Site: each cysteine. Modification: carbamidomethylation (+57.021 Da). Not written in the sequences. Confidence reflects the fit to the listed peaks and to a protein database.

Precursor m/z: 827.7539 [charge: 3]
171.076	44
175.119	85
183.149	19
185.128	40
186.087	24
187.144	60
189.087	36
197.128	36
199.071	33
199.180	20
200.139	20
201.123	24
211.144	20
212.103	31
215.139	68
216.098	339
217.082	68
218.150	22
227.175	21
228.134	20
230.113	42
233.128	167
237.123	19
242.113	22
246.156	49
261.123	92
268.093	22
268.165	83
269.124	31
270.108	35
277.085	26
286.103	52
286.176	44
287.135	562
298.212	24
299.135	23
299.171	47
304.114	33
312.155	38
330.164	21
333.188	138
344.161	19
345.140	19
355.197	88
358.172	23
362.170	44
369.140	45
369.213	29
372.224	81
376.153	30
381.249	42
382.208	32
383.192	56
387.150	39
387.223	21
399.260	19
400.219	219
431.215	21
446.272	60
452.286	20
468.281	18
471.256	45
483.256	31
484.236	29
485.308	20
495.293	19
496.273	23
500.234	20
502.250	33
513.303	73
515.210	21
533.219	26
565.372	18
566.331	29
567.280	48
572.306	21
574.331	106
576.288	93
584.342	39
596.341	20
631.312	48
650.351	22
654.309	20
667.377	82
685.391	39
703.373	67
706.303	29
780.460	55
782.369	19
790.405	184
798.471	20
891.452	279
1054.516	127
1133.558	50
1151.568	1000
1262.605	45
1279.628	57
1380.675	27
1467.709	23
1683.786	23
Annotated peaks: [(175.12, "y1+ +R"), (246.16, "y2+ +A"), (333.19, "y3+ +S"), (446.27, "y4+ +I"), (574.33, "y5+ +Q"), (703.37, "y6+ +E"), (790.41, "y7+ +S"), (891.45, "y8+ +T"), (1054.52, "y9+ +Y"), (1151.57, "y10+ +P"), (576.29, "y10++"), (1279.63, "y11+ +Q"), (1380.68, "y12+ +T"), (1467.71, "y13+ +S"), (1683.79, "y15+ +TD"), (216.10, "b2+ +TN"), (287.14, "b3+ +A"), (400.22, "b4+ +I"), (513.30, "b5+ +I"), (584.34, "b6+ +A"), (685.39, "b7+ +T"), (798.47, "b8+ +I"), (1133.56, "y10-H2O+"), (567.28, "y10-H2O++"), (1262.61, "y11-NH3+"), (631.31, "y11-H2O++"), (199.07, "b2-NH3+"), (269.12, "b3-H2O+"), (270.11, "b3-NH3+"), (382.21, "b4-H2O+"), (383.19, "b4-NH3+"), (495.29, "b5-H2O+"), (496.27, "b5-NH3+"), (566.33, "b6-H2O+"), (667.38, "b7-H2O+"), (780.46, "b8-H2O+"), (372.22, "a4+"), (485.31, "a5+"), (171.08, "internal-ST-H2O"), (185.13, "internal-AI"), (186.09, "internal-NA"), (187.14, "internal-TI-CO"), (189.09, "internal-ST"), (197.13, "internal-TI-H2O"), (199.18, "internal-II-CO"), (201.12, "internal-IS"), (212.10, "internal-TQ-H2O"), (215.14, "internal-TI"), (217.08, "internal-TD"), (227.18, "internal-II"), (230.11, "internal-TQ"), (233.13, "internal-PY-CO"), (261.12, "internal-PY"), (268.17, "internal-IAT-H2O"), (286.10, "internal-TDS-H2O"), (286.18, "internal-IAT"), (298.21, "internal-AII"), (299.17, "internal-NAI"), (304.11, "internal-TDS"), (312.16, "internal-ITD-H2O"), (330.16, "internal-ITD"), (344.16, "internal-PYT-H2O"), (345.14, "internal-SEQ"), (362.17, "internal-PYT"), (387.22, "internal-ATIT"), (399.26, "internal-IIAT"), (431.22, "internal-TITD"), (706.30, "internal-PYTSEQ")]
Peptide: TNAIIATITDSTQPYTSEQISAR
Estimated confidence: 99%
Modified residues: none | Molecular formula: C105H173N29O40 | Monoisotopic mass: 2480.2395 Da | Precursor mass error: +0.2 ppm | Matched intensity: 86% | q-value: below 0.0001 | From protein: Fatty acid oxidation complex subunit alpha (fadB, B6EGU2) | Residues: 608-630 | Residues whose order the peaks leave open: T1-N2, T9-D10

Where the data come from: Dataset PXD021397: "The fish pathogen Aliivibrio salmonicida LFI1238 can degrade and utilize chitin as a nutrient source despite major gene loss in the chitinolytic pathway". The sample was obtained from Aliivibrio salmonicida LFI1238. Sample details: strain: LFI1238; medium: minimal medium with 1% beta-chitin as sole carbon source; time: mid-exponential phase. Protein cleavage by trypsin. Acquired on Q Exactive with HCD.